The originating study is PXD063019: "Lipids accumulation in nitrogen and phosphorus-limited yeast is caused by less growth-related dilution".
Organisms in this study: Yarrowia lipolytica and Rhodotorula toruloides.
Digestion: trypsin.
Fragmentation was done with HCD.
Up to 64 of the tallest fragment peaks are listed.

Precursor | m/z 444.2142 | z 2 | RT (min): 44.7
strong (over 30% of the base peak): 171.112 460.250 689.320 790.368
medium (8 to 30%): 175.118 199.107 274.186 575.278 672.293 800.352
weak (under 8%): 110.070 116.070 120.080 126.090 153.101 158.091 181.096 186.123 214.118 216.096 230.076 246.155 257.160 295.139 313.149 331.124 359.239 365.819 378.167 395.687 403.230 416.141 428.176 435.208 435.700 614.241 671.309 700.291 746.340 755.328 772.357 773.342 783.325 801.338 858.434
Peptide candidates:
1. PTNDGEVR (prob. 99%)
Mods: none; Error: -0.7 ppm; Explained intensity: 90%; Bonds covered: 7 of 7; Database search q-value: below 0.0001; Precursor neutral mass: 886.414 Da; Termini: one end was not made by the enzyme
Identified fragments:
y1-NH3: 158.091
a2: 171.112
y1: 175.118
b2-H2O: 181.096
b2: 199.107
internal TN: 216.096
internal ND: 230.076
y2-NH3: 257.160
y2: 274.186
b3-H2O: 295.139
b3: 313.149
internal TND: 331.124
y7^2: 395.687
y3: 403.230
internal NDGE: 416.141
b4: 428.176
prec-H2O^2: 435.208
prec-NH3^2: 435.700
y4: 460.250
y5: 575.278
b6: 614.241
y6-H2O: 671.309
y6-NH3: 672.293
y6: 689.320
y7-H2O: 772.357
y7-NH3: 773.342
y7: 790.368